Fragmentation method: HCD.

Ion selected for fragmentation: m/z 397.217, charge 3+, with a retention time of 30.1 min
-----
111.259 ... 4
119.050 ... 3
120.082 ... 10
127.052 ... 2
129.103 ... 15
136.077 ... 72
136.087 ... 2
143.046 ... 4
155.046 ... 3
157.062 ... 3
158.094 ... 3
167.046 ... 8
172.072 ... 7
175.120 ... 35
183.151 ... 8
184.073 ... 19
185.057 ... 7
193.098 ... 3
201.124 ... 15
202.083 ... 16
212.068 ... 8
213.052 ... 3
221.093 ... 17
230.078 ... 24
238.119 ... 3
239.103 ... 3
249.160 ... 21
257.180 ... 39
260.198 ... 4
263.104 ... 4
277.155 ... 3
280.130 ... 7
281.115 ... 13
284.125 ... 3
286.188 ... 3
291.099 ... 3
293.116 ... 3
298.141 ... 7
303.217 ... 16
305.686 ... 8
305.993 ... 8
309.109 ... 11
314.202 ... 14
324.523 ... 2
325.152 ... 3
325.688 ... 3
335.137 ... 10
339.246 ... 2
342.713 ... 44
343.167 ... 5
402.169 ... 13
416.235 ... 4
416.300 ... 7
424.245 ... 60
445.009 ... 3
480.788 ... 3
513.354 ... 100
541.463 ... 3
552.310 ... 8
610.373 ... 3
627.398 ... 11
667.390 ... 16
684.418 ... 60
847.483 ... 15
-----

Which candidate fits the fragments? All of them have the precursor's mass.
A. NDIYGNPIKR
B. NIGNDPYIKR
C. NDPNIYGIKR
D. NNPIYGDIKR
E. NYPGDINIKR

Option A: NDIYGNPIKR.

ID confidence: 99%
Ion assignments:
136.077  immonium Y
158.094  y1-NH3
172.072  internal GN
175.120  y1
193.098  internal YG-CO
202.083  a2
212.068  b2-H2O
213.052  b2-NH3
221.093  internal YG
230.078  b2
249.160  internal IY-CO
257.180  y4++
277.155  internal IY
286.188  y2-NH3
303.217  y2
305.686  y5-NH3++
314.202  y5++
325.152  b3-H2O
335.137  internal YGN
342.713  y6++
343.167  b3
416.300  y3
424.245  y7++
480.788  y8++
513.354  y4
610.373  y5-NH3
627.398  y5
667.390  y6-NH3
684.418  y6
847.483  y7